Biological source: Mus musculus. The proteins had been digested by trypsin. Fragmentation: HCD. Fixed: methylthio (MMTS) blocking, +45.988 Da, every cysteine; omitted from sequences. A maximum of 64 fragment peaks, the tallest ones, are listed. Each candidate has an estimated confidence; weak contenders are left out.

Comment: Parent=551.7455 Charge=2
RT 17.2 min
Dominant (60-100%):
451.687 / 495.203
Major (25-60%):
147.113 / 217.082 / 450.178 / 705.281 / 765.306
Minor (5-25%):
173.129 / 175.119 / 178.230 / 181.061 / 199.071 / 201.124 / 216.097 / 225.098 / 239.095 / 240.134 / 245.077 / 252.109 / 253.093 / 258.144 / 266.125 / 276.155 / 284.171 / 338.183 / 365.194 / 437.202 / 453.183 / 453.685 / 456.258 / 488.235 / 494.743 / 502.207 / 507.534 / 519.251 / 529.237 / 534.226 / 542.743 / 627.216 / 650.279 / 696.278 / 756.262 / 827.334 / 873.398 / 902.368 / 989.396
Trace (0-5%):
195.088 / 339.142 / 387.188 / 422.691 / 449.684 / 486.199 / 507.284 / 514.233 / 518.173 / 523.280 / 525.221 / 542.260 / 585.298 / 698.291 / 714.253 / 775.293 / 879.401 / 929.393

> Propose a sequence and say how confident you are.
LSHDNMEEK (confidence 99%)

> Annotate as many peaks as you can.
451.687 [y7++]; 495.203 [y8++]; 765.306 [y6]; 147.113 [y1]; 276.155 [y2]; 902.368 [y7]; 201.124 [b2]; 258.144 [y2-H2O]; 225.098 [int. SH]; 827.334 [b7]; 989.396 [y8]; 338.183 [b3]; 542.743 [precursor-H2O++]; 253.093 [int. HD]; 173.129 [a2]; 650.279 [y5]; 486.199 [y8-H2O++]; 698.291 [b6]; 387.188 [y3-H2O]

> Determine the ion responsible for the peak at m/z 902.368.
Peak m/z 902.368 -> y7: the last 7 residues (HDNMEEK), charge 1+.

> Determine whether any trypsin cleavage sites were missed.
None present.

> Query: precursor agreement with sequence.
The computed m/z is 551.7453; the error is therefore +0.3 ppm.

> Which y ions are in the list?
y1, y2, y5, y6, y7 and y8.